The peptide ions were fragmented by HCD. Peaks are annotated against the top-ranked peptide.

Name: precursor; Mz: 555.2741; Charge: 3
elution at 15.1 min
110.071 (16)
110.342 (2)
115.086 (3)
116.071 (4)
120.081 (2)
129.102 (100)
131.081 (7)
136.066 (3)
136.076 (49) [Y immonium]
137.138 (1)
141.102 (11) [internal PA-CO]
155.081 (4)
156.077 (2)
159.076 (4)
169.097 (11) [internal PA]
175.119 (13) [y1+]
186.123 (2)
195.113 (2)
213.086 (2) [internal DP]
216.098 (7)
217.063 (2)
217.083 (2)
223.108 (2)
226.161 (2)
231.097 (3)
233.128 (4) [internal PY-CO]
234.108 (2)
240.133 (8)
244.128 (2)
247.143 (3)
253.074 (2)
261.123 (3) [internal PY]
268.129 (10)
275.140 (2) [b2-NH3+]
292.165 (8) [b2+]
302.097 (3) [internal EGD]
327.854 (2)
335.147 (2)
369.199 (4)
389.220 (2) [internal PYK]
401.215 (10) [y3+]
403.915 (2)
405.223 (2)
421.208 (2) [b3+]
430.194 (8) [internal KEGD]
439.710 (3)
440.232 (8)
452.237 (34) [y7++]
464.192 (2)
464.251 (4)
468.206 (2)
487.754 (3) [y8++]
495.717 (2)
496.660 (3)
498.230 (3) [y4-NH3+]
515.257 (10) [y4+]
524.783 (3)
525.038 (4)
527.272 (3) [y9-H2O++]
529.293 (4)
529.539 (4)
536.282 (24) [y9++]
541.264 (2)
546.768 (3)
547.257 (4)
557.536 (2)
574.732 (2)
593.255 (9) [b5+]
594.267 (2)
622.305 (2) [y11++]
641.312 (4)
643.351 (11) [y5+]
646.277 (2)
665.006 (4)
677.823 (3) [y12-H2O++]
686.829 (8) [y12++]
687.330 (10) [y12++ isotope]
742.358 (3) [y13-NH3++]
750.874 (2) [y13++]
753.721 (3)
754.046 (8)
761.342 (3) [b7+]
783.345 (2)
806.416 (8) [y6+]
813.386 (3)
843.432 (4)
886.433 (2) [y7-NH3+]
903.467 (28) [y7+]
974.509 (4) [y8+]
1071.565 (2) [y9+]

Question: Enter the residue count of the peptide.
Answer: 14 residues.

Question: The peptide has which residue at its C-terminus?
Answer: Arginine, symbol R.

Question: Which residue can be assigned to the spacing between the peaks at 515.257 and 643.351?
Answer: The interval measures 128.094 and matches lysine (K), residue mass 128.095.

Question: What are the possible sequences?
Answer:
1) YKEGDPAPYKNPER	very high